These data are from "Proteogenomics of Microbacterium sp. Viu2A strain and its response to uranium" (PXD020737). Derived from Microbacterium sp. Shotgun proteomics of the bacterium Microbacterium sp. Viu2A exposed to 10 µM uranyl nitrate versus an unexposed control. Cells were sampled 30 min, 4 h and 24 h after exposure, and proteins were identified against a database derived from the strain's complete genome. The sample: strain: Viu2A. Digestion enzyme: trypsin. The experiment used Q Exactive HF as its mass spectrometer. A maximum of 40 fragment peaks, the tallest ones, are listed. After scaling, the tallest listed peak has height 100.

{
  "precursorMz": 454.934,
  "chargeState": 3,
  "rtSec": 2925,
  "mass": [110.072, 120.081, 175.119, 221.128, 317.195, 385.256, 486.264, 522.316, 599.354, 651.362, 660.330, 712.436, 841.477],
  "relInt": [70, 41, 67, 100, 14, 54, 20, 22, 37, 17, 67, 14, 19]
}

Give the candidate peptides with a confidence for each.
RVTELIEHPLR
P(correct): 99%

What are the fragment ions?
110.072: imm. H
120.081: b2-NH3++
175.119: y1+
385.256: y3+
486.264: b4+
522.316: y4+
599.354: b5+
651.362: y5+
712.436: b6+
841.477: b7+

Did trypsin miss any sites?
1, on the C-terminal side of R1.

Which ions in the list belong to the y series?
y1, y3, y4 and y5.

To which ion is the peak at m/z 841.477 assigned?
At m/z 841.477 the ion is b7+, which denotes the first 7 residues (RVTELIE), charge 1+.

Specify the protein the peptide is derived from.
Dihydrolipoamide acetyltransferase component of pyruvate dehydrogenase complex (F6W70_14760, A0AAD3ZYM6, Microbacterium maritypicum), residues 458 to 468; the same sequence is also encoded elsewhere (other genes: 3).